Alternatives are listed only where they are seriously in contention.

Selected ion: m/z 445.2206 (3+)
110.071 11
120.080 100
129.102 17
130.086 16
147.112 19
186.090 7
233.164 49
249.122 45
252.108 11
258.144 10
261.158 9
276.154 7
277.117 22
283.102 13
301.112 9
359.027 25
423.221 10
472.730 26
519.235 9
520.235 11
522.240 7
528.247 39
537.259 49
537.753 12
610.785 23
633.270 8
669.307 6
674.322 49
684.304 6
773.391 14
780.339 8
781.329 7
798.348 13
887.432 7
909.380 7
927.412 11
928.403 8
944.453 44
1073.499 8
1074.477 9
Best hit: IFQ[Deamidated]GNVHNFEK (almost certain, 99%)
Modifications: deamidation on Q3
Formula: C61H88N16O18
Monoisotopic mass: 1332.6463 Da
Error: -4.7 ppm
Matched intensity: 79%
Protein match: U5 small nuclear ribonucleoprotein 40 kDa protein (SNRNP40, Q96DI7)
Observed mass: 1332.640 Da
Annotated peaks:
110.071 11 Imm-H
120.080 100 Imm-F
129.102 17 y1-H2O+
130.086 16 y1-NH3+
147.112 19 y1+
186.090 7 none
233.164 49 a2+
249.122 45 int(FQ[Deamidated]-CO)
252.108 11 int(HN)
258.144 10 y2-H2O+
261.158 9 b2+
276.154 7 y2+
277.117 22 int(FQ[Deamidated])
283.102 13 none
301.112 9 int(Q[Deamidated]GN)
359.027 25 none
423.221 10 y3+
472.730 26 y8++
519.235 9 none
520.235 11 y4-NH3+
522.240 7 none
528.247 39 y9-H2O++
537.259 49 y4+
537.753 12 none
610.785 23 y10++
633.270 8 none
669.307 6 none
674.322 49 y5+
684.304 6 none
773.391 14 y6+
780.339 8 none
781.329 7 none
798.348 13 none
887.432 7 y7+
909.380 7 none
927.412 11 none
928.403 8 none
944.453 44 y8+
1073.499 8 y9+
1074.477 9 none

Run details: The sample comes from Homo sapiens. The protease here was trypsin. Which fragmentation method? HCD.